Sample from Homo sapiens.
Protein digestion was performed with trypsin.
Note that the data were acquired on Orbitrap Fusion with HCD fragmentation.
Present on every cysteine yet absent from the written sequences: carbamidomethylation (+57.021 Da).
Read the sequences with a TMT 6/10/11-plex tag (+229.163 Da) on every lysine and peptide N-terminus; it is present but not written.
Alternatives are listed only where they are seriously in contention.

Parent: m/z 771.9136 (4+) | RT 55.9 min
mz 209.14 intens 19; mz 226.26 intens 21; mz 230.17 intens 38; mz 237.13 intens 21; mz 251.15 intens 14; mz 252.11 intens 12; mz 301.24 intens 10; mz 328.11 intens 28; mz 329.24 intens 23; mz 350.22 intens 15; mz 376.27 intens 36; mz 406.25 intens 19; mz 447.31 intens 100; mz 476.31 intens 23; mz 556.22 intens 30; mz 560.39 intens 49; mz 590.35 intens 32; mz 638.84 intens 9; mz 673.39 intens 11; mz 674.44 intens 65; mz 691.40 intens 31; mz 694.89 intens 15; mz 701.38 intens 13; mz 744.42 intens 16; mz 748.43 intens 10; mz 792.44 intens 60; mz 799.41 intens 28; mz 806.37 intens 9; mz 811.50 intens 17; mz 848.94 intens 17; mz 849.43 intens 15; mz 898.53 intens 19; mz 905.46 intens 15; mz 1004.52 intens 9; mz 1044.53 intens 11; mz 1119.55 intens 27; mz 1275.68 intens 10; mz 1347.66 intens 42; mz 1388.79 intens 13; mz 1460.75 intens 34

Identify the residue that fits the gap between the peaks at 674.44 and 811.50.
Peak-to-peak difference 137.06; matches histidine (H), residue mass 137.06.

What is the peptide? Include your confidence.
VFNTTPDDLDLHVIYDVSHNIAK
Confidence in the match: 0.99
Not ruled out: none

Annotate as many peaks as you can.
209.14 int HV-CO | 230.17 whole tag | 237.13 int HV | 251.15 int LH | 252.11 int HN | 301.24 a1 | 328.11 int PDD | 329.24 b1 | 350.22 int LHV | 376.27 y1 | 406.25 y5²⁺ | 447.31 y2 | 476.31 b2 | 556.22 int PDDLD | 560.39 y3 | 590.35 b3 | 673.39 b4-H2O | 674.44 y4 | 691.40 b4 | 694.89 y10²⁺ | 744.42 y11²⁺ | 792.44 b5 | 799.41 b12²⁺ | 811.50 y5 | 848.94 b13²⁺ | 898.53 y6 | 1004.52 b7 | 1044.53 b16²⁺ | 1119.55 b8 | 1275.68 y9 | 1347.66 b10 | 1388.79 y10 | 1460.75 b11

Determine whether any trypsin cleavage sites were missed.
No, none.

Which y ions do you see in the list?
y1, y2, y3, y4, y5, y6, y9, y10 and y11.

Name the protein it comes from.
RNA-splicing ligase RtcB homolog (RTCB, Q9Y3I0), residues 335 to 357.

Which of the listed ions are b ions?
b1, b2, b3, b4, b5, b7, b8, b10, b11, b12, b13 and b16.